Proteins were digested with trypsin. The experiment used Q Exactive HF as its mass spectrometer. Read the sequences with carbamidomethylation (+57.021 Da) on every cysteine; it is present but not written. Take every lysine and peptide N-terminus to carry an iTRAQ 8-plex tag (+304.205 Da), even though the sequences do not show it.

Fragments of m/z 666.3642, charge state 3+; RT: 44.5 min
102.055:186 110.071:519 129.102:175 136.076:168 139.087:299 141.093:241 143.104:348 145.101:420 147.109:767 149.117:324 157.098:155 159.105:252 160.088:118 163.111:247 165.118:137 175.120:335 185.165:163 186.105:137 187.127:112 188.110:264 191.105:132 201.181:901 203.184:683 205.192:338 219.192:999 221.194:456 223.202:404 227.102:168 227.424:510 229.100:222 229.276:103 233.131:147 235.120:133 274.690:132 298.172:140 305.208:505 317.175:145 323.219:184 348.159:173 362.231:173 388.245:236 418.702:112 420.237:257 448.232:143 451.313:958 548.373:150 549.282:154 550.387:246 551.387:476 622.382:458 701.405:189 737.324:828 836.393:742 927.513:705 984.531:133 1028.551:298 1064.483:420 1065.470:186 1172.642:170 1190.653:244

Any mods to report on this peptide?
No, none.

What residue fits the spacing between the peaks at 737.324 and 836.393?
Taking the difference yields 99.069, in agreement with valine (V), residue mass 99.068.

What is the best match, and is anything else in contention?
* DSDDVPMVLVGNK (0.99)

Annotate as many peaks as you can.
[(451.313, "y1"), (737.324, "b4"), (836.393, "b5"), (622.382, "y3"), (1064.483, "b7"), (420.237, "b1")]